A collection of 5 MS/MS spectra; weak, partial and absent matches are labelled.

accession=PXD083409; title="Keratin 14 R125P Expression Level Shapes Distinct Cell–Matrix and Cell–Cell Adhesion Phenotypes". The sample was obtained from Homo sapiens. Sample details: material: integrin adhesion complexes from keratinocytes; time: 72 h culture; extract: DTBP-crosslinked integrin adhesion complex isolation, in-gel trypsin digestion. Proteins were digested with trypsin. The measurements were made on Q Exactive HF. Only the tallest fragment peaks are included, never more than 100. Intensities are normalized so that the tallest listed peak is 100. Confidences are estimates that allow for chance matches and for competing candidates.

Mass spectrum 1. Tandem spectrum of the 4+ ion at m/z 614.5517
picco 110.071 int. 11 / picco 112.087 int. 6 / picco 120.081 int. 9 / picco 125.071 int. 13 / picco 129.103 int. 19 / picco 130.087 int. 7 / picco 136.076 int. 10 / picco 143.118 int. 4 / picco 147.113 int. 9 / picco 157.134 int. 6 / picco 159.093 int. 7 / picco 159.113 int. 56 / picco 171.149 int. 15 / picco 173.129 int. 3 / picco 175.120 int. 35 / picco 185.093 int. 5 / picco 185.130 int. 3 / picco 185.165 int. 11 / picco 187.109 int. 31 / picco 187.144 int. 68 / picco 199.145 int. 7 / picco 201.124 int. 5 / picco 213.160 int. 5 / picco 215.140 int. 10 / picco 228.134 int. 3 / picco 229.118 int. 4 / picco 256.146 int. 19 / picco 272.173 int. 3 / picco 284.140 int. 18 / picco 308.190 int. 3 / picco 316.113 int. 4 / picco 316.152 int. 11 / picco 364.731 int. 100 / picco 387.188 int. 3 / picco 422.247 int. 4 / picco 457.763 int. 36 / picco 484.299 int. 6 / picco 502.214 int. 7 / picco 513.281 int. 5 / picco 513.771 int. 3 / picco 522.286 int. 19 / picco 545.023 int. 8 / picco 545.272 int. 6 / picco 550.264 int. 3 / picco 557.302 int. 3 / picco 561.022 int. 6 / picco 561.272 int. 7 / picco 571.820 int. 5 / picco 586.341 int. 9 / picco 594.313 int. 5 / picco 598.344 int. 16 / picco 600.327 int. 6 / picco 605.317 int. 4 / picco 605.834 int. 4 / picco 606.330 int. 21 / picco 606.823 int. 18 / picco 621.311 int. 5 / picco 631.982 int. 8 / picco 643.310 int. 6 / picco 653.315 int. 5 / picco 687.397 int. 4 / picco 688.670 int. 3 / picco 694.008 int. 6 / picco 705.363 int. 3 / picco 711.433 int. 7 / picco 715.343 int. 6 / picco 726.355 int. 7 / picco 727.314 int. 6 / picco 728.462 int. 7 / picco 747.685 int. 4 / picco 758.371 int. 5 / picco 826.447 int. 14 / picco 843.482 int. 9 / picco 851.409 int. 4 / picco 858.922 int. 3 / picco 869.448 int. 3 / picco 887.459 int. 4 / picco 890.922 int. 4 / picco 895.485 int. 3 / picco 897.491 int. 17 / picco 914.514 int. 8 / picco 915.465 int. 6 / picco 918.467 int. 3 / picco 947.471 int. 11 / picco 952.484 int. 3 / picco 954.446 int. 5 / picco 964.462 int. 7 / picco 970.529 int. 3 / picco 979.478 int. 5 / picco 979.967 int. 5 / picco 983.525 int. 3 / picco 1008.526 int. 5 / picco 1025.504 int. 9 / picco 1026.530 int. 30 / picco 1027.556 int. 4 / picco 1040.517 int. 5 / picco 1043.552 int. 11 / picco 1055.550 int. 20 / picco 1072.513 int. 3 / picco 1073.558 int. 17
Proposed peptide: none found

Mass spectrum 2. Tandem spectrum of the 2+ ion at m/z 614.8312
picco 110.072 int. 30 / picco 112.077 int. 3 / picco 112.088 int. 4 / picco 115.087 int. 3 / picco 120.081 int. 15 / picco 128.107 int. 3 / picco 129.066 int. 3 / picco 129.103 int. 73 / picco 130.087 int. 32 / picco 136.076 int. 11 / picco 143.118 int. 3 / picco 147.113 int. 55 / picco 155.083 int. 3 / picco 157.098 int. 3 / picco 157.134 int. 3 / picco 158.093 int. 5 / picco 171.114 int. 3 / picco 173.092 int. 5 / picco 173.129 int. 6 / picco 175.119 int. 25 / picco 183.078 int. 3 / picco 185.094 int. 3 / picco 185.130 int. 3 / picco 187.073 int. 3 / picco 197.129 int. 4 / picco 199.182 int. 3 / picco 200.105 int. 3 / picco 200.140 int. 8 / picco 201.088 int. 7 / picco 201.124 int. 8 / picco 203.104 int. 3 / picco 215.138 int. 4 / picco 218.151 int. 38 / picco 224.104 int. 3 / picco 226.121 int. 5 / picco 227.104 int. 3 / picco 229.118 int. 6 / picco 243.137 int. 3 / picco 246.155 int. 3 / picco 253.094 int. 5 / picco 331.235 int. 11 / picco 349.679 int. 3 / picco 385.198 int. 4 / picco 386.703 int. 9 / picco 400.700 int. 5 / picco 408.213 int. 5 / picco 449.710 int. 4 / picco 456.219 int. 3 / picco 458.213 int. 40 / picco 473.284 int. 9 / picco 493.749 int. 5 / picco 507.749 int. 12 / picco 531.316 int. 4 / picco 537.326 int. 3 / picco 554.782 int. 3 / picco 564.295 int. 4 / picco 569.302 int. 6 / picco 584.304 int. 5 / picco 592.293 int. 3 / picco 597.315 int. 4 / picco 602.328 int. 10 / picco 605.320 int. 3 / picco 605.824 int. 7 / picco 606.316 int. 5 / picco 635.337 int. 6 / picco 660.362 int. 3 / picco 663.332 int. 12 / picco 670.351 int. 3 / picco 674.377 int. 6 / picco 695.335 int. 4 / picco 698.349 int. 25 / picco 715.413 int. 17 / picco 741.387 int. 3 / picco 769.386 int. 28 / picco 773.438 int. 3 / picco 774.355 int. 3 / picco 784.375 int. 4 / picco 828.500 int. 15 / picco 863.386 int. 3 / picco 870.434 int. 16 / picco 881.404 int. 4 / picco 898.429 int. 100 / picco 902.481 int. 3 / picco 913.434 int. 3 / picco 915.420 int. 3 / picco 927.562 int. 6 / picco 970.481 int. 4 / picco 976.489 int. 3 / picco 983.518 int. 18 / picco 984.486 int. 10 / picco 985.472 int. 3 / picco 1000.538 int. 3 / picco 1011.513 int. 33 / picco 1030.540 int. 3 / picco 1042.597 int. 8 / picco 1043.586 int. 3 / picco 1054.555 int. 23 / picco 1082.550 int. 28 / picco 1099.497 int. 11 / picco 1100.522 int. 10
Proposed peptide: [+42.0106]-RQELEAELAK
P(correct): 0.65
Explained peaks: 112.088 -> imm. R-NH3 | 129.103 -> y1-H2O | 130.087 -> y1-NH3 | 147.113 -> y1 | 157.134 -> internal-LA-CO | 173.092 -> internal-EA-CO | 183.078 -> internal-EA-H2O | 185.130 -> internal-LA | 200.140 -> y2-H2O | 201.088 -> internal-EA | 201.124 -> y2-NH3 | 215.138 -> internal-EL-CO | 218.151 -> y2 | 243.137 -> internal-EL | 331.235 -> y3 | 349.679 -> b5 2+ | 385.198 -> b6 2+ | 456.219 -> b3 | 531.316 -> y5 | 569.302 -> b4 | 605.824 -> parent-H2O 2+ | 606.316 -> parent-NH3 2+ | 660.362 -> y6 | 670.351 -> a5 | 698.349 -> b5 | 741.387 -> a6 | 769.386 -> b6 | 773.438 -> y7 | 870.434 -> a7 | 881.404 -> b7-NH3 | 898.429 -> b7 | 902.481 -> y8 | 983.518 -> a8 | 1011.513 -> b8 | 1030.540 -> y9 | 1054.555 -> a9 | 1082.550 -> b9

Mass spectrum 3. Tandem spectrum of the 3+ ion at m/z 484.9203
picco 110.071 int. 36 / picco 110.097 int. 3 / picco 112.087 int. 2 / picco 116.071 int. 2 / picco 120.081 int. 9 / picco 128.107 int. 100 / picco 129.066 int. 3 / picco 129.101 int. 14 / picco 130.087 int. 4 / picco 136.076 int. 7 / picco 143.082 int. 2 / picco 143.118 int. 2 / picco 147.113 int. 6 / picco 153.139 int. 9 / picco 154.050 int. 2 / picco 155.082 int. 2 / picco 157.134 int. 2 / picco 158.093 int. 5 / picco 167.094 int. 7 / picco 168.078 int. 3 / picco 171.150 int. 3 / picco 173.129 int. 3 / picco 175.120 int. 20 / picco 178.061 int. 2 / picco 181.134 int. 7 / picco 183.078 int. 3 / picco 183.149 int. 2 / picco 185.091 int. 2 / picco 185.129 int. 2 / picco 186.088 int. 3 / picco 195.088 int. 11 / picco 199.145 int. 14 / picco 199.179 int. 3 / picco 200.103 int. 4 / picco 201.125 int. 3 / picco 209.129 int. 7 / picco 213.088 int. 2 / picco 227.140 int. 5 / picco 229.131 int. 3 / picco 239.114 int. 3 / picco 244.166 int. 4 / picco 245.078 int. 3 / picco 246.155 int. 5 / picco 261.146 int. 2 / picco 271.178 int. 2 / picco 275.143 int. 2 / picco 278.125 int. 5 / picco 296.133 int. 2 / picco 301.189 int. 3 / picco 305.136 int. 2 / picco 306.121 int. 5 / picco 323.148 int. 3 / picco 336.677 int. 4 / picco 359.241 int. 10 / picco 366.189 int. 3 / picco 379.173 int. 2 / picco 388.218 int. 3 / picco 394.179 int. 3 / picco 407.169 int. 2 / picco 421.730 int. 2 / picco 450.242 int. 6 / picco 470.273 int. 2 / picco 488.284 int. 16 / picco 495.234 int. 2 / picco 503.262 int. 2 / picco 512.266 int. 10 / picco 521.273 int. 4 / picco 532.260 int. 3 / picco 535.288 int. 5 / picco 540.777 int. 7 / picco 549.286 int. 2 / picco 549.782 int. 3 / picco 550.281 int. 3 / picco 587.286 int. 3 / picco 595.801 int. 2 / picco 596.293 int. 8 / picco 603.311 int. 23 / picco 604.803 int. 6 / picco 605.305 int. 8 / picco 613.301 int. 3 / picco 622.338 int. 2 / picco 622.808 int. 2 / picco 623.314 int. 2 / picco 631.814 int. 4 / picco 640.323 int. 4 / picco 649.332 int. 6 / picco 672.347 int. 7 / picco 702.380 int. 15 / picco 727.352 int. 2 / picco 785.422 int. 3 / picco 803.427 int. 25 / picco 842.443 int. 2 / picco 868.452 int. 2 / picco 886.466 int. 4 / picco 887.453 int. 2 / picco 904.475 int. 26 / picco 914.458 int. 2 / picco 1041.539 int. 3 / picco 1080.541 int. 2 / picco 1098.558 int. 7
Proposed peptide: [+42.0106]-LAQGHTTVDELAR
P(correct): 0.90
Formula: C61H101N19O22
Explained intensity: 69%
Bonds covered: 12 of 12
Organism: Homo sapiens
Explained peaks: 110.071 -> imm. H | 112.087 -> imm. R-NH3 | 128.107 -> a1 | 157.134 -> internal-LA-CO | 158.093 -> y1-NH3 | 167.094 -> internal-GH-CO | 173.129 -> internal-TV-CO | 175.120 -> y1 | 185.129 -> internal-LA | 186.088 -> internal-QG | 195.088 -> internal-GH | 199.145 -> a2 | 200.103 -> internal-AQ | 201.125 -> internal-TV | 209.129 -> b2-H2O | 227.140 -> b2 | 229.131 -> y2-NH3 | 239.114 -> internal-HT | 245.078 -> internal-DE | 246.155 -> y2 | 275.143 -> b5 2+ | 323.148 -> internal-QGH | 359.241 -> y3 | 470.273 -> y4-H2O | 488.284 -> y4 | 512.266 -> y9-H2O 2+ | 521.273 -> y9 2+ | 540.777 -> y10-H2O 2+ | 549.782 -> y10 2+ | 550.281 -> y10 2+ isotope | 603.311 -> y5 | 604.803 -> y11-H2O 2+ | 605.305 -> y11-H2O 2+ isotope | 640.323 -> y12-H2O 2+ | 649.332 -> y12 2+ | 702.380 -> y6 | 785.422 -> y7-H2O | 803.427 -> y7 | 886.466 -> y8-H2O | 887.453 -> y8-NH3 | 904.475 -> y8 | 1041.539 -> y9 | 1080.541 -> y10-H2O | 1098.558 -> y10

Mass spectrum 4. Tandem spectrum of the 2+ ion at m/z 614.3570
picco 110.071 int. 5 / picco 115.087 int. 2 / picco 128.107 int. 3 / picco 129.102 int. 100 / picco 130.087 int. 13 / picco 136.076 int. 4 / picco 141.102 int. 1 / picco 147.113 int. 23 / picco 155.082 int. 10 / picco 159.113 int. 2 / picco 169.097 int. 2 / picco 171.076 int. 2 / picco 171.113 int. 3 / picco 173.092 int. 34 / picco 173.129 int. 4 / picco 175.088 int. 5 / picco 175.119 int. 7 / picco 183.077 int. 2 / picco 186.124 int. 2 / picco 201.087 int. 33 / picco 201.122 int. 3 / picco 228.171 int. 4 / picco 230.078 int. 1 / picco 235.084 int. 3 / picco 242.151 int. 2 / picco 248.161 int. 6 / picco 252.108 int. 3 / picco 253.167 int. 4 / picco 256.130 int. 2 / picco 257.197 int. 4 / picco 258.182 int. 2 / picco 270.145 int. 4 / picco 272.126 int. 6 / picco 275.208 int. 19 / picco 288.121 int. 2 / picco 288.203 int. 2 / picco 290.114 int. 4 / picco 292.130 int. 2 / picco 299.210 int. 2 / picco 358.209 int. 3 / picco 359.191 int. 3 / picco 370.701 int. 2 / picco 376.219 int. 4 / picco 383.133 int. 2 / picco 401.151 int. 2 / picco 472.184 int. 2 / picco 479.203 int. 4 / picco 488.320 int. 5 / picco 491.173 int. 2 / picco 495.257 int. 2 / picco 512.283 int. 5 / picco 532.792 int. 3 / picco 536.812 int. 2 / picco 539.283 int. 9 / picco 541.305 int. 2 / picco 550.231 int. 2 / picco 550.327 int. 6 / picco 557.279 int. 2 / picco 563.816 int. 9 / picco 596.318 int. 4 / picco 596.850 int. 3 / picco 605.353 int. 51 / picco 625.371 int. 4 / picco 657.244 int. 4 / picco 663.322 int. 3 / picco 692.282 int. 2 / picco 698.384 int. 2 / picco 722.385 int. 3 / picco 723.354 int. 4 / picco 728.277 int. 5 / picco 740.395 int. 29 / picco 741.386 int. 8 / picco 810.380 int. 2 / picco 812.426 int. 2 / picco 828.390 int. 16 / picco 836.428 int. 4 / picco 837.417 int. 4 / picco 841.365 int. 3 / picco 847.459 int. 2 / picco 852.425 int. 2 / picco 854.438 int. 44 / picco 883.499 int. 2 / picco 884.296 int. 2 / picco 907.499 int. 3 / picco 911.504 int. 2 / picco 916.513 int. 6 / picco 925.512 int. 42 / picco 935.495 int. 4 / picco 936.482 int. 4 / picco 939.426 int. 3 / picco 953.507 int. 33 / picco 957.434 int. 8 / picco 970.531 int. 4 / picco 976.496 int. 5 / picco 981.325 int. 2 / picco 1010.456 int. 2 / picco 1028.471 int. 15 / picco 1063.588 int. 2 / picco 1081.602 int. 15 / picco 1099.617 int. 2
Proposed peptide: [+42.0106]-LRAEIDNVKK
P(correct): 0.80
Explained peaks: 128.107 -> a1 | 129.102 -> y1-H2O | 130.087 -> y1-NH3 | 147.113 -> y1 | 257.197 -> y2-H2O | 258.182 -> y2-NH3 | 275.208 -> y2 | 370.701 -> b6 2+ | 488.320 -> y4 | 495.257 -> b4-NH3 | 512.283 -> b4 | 532.792 -> b9-NH3 2+ | 536.812 -> y9 2+ | 541.305 -> b9 2+ | 605.353 -> parent-H2O 2+ | 625.371 -> b5 | 722.385 -> b6-H2O | 740.395 -> b6 | 836.428 -> b7-H2O | 837.417 -> b7-NH3 | 854.438 -> b7 | 916.513 -> y8 | 925.512 -> a8 | 935.495 -> b8-H2O | 936.482 -> b8-NH3 | 953.507 -> b8 | 1063.588 -> b9-H2O | 1081.602 -> b9

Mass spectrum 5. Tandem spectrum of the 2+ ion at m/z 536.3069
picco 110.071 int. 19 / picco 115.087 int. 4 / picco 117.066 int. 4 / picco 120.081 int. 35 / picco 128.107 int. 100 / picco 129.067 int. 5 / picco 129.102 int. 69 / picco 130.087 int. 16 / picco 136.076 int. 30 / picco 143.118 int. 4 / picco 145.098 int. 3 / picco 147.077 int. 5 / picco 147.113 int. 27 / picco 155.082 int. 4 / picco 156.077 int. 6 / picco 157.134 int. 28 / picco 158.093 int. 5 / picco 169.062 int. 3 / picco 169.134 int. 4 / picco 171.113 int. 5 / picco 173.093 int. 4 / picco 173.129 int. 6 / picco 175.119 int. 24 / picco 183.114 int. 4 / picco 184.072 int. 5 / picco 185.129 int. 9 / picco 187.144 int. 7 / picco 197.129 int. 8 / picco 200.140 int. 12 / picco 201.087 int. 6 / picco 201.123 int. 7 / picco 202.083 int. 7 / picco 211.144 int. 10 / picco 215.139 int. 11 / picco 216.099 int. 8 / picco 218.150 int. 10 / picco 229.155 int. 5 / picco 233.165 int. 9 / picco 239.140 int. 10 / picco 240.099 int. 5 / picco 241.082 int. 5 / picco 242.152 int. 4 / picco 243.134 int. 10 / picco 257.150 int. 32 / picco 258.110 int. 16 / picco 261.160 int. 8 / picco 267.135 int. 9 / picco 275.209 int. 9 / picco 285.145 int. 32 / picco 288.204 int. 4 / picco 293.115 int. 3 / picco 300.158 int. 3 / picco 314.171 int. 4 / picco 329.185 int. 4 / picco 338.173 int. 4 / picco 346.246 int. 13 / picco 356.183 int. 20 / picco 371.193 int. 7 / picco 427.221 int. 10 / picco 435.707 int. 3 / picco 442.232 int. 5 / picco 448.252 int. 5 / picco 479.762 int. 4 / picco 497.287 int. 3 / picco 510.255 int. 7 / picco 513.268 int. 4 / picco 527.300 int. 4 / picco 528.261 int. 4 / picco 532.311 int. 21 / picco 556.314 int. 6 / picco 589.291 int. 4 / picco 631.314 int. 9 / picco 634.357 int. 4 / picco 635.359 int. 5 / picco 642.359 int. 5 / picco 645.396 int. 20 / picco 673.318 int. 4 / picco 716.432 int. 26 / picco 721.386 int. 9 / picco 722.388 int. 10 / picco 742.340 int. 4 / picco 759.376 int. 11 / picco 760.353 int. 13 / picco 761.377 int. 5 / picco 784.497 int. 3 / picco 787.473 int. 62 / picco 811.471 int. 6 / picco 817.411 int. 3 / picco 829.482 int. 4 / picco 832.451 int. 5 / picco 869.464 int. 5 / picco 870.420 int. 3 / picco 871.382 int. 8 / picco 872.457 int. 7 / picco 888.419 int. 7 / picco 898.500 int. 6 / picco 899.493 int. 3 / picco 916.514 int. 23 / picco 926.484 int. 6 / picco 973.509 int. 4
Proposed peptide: [+42.0106]-LEAALGEAKK
P(correct): 0.85
Formula: C47H82N12O16
Explained intensity: 56%
Bonds covered: 8 of 9
Organism: Homo sapiens
Explained peaks: 128.107 -> a1 | 129.102 -> y1-H2O | 130.087 -> y1-NH3 | 143.118 -> internal-LG-CO | 147.113 -> y1 | 157.134 -> internal-AL-CO | 171.113 -> internal-LG | 173.093 -> internal-EA-CO | 185.129 -> internal-AL | 200.140 -> internal-AK | 201.087 -> internal-EA | 240.099 -> internal-GEA-H2O | 242.152 -> internal-ALG | 257.150 -> a2 | 258.110 -> internal-GEA | 267.135 -> b2-H2O | 275.209 -> y2 | 285.145 -> b2 | 300.158 -> internal-LGE | 329.185 -> internal-EAK | 338.173 -> b3-H2O | 346.246 -> y3 | 356.183 -> b3 | 371.193 -> internal-ALGE | 427.221 -> b4 | 527.300 -> parent-H2O 2+ | 532.311 -> y5 | 645.396 -> y6 | 716.432 -> y7 | 787.473 -> y8 | 898.500 -> y9-H2O | 899.493 -> y9-NH3 | 916.514 -> y9